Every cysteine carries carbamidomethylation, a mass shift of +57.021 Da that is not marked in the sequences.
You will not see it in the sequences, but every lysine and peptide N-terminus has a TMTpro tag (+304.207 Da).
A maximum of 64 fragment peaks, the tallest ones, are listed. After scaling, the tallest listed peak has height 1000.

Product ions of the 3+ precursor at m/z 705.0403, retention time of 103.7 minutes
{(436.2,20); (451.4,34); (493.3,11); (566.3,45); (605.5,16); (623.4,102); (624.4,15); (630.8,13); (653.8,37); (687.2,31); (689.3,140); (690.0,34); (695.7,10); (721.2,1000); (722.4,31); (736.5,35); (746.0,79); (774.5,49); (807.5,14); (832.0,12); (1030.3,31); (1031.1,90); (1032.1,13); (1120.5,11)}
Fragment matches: 451.4 y1 +K, 566.3 y2 +D, 623.4 y3 +G, 736.5 y4 +L, 807.5 y5 +A, 436.2 b1 +M, 493.3 b2 +G, 687.2 b4 +PP, 1120.5 b8, 653.8 b9^2 +W, 689.3 b10^2 +A, 746.0 b11^2 +L, 624.4 y3 13C
Proposed sequence: MGPPSQAM[Oxidation]WALGDK
Conf.: 80%
Alternatives: n/a

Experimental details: The specimen is from Homo sapiens. Conditions of this sample: strain: HEK293; material: streptavidin pulldown of cell lysate; extract: biotinylated proteins (BASU proximity labelling, streptavidin enrichment); mixed conditions: ZIKV sfRNA-BoxB or control RNA motif, Zika virus or mock infection. Cleavage enzyme: trypsin. Mass spectrometer: Q Exactive HF. Fragmentation method: CID. Fragment m/z values are accurate only to about 0.5.